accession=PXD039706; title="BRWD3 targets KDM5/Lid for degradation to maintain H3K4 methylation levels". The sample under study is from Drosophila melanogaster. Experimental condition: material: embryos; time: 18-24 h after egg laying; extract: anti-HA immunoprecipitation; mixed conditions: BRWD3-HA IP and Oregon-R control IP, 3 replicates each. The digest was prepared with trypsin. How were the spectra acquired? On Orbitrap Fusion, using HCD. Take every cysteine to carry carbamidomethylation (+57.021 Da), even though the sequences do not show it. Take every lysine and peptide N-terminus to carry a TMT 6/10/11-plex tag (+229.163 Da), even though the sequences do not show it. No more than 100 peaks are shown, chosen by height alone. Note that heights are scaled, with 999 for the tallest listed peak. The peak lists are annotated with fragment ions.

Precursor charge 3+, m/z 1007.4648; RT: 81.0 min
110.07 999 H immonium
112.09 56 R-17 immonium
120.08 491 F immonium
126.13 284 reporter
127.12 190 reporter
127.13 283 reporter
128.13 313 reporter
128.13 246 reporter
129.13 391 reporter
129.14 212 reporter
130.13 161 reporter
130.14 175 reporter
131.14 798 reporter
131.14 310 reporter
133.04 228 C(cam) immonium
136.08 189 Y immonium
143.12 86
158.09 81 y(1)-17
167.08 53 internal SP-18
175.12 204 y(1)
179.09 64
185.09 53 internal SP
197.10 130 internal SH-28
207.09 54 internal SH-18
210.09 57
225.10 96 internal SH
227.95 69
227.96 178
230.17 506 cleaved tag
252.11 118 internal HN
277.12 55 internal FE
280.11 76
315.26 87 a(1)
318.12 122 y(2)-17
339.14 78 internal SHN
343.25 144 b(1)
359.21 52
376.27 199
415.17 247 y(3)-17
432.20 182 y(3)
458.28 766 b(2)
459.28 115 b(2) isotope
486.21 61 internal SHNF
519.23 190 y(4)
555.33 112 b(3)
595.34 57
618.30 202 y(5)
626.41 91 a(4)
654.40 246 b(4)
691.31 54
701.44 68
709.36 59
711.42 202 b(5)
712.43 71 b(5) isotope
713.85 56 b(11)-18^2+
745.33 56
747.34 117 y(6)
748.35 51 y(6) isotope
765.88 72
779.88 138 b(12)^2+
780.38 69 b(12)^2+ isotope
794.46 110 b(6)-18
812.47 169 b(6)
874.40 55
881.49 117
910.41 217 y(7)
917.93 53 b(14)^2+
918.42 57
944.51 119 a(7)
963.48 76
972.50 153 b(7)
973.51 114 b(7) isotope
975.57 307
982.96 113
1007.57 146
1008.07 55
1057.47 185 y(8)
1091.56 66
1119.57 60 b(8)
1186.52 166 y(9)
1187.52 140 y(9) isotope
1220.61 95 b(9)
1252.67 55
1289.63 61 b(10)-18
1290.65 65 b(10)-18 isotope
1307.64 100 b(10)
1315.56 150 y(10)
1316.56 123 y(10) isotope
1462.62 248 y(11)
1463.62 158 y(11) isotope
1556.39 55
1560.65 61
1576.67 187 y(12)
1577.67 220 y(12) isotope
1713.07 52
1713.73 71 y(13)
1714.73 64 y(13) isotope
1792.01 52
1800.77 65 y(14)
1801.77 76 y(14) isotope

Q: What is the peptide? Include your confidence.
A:
1. IDPVGTCFTSHNFEEFYEVSPCR: almost certain

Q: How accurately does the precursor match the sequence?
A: Calc. m/z 1007.4634, error +1.4 ppm.

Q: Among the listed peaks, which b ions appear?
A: b1, b2, b3, b4, b5, b6, b7, b8, b9, b10, b12 and b14.